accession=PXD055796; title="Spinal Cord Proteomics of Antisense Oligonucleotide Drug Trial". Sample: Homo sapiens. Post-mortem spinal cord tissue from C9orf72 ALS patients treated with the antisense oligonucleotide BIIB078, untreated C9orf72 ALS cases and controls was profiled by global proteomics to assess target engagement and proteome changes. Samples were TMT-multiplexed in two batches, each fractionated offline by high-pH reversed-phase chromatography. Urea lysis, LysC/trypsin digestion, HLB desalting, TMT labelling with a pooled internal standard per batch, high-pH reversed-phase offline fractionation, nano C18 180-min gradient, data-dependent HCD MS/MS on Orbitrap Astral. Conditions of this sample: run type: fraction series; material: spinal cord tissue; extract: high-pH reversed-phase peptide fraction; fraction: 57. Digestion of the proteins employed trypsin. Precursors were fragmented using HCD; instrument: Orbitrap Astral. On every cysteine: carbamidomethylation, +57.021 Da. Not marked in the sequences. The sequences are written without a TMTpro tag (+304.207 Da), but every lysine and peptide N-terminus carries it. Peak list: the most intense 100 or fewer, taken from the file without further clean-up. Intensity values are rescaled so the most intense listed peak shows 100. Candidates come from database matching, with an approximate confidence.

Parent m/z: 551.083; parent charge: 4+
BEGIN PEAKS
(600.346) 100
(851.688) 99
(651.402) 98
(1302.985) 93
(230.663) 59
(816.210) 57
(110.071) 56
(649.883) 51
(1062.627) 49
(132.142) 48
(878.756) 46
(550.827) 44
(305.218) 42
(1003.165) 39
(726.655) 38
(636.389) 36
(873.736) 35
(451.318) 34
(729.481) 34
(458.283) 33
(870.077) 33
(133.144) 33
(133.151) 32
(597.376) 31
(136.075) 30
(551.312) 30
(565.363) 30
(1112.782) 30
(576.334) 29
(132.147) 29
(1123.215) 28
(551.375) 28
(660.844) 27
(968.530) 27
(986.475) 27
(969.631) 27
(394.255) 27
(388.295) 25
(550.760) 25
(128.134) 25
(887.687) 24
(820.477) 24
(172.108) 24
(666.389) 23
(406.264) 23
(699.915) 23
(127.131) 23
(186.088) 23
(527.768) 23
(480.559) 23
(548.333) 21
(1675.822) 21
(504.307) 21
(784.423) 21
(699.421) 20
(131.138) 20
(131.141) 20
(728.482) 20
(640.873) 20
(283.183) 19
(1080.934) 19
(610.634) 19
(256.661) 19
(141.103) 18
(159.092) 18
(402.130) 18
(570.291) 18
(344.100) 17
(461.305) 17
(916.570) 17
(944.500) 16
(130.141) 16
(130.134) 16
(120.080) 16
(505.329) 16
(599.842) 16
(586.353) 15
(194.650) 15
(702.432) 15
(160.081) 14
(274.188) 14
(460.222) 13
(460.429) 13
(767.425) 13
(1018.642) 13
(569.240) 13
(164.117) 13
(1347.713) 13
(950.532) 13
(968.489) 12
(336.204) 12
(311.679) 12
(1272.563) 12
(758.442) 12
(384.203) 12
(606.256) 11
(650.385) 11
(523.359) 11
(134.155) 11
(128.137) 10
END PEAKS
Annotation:
110.071: imm(H)
120.080: imm(F)
127.131: reporter ion
128.134: reporter ion
128.137: reporter ion
130.134: reporter ion
130.141: reporter ion
131.138: reporter ion
131.141: reporter ion
132.142: reporter ion
132.147: reporter ion
133.144: reporter ion
133.151: reporter ion
134.155: reporter ion
159.092: imm(W)
283.183: y2 2+
336.204: int. HVV
384.203: int. FHV
406.264: b1
451.318: y1
548.333: y2-NH3
565.363: y2
600.346: b7 2+
636.389: y3
640.873: b8-H2O 2+
649.883: b8 2+
650.385: b8 2+ 13C
699.421: b9 2+
729.481: b4
1062.627: b6
Best match: TPIIWFHVVPAANK
Assignment confidence: high
Share of listed intensity explained: 32%
Bonds covered: 9 of 13
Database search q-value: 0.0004
Protein match: Partitioning defective 3 homolog (PARD3, Q8TEW0)
Residues: 350-363